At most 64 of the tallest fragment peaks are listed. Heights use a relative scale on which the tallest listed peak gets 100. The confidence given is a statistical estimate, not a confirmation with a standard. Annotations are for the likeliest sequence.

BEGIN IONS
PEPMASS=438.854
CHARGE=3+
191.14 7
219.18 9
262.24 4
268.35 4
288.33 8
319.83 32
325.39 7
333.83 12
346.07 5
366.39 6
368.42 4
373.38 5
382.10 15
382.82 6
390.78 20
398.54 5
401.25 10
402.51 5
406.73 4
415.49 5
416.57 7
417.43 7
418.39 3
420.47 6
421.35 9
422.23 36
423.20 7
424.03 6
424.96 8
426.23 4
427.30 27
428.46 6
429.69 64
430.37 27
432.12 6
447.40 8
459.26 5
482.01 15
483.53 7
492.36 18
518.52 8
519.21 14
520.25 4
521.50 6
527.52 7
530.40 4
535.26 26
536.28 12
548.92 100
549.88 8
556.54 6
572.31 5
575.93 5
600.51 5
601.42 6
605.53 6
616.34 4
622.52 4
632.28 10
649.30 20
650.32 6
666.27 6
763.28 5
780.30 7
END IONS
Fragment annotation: y(2) (262.24), y(3) (422.23), y(4) (535.26), y(5) (649.30), b(4) (519.21), b(5) (666.27), b(5)^2 (333.83), b(6) (780.30), b(6)^2 (390.78), y(5)-NH3 (632.28), y(3) iso1 (423.20), b(4) iso1 (520.25), y(5) iso1 (650.32)
Sequence: DKC[+57.0215]DFNIC[+57.0215]DK
ID confidence: very strong
Modified residues: carbamidomethylation on C3 and carbamidomethylation on C8; Molecular formula: C53H83N15O20S2; Theoretical neutral mass: 1313.5380 Da; Bonds covered: 5 of 9; Order not shown by the fragments: D1-D4, D9-K10

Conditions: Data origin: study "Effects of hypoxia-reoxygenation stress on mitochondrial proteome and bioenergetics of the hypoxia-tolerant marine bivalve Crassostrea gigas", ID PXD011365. Species: Magallana gigas. The digest was prepared with trypsin. Low-resolution MS/MS; allow 0.5 m/z on fragment masses.